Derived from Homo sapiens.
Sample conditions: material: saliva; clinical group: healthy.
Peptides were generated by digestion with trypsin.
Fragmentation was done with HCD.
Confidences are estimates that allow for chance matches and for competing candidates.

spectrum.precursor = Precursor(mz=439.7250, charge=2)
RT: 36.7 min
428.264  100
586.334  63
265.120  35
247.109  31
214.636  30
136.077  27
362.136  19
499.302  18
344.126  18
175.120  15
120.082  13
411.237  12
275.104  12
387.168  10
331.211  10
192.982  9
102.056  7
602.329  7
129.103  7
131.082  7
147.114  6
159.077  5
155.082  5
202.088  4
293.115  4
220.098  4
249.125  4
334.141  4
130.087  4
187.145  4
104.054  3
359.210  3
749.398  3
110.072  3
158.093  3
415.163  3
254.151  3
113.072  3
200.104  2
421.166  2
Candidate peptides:
- EYSAPGVR (confident, 99%)
Precursor mass error: +6.9 ppm
Cleavages seen: 6 of 7
Protein match: Cytosolic phospholipase A2 beta (PLA2G4B, P0C869)
Location: 707-714
Organism: Homo sapiens
Precursor neutral mass: 877.435 Da
Order taken from the database: G6-V7
Fragment annotation:
428.264: y4
586.334: y6
265.120: a2
214.636: y4(2+)
136.077: immonium Y
362.136: b3-18
499.302: y5
175.120: y1
411.237: y4-17
275.104: b2-18
331.211: y3
102.056: a1
131.082: internal SA-28
159.077: internal SA
155.082: internal PG
293.115: b2
749.398: y7
158.093: y1-17
254.151: internal PGV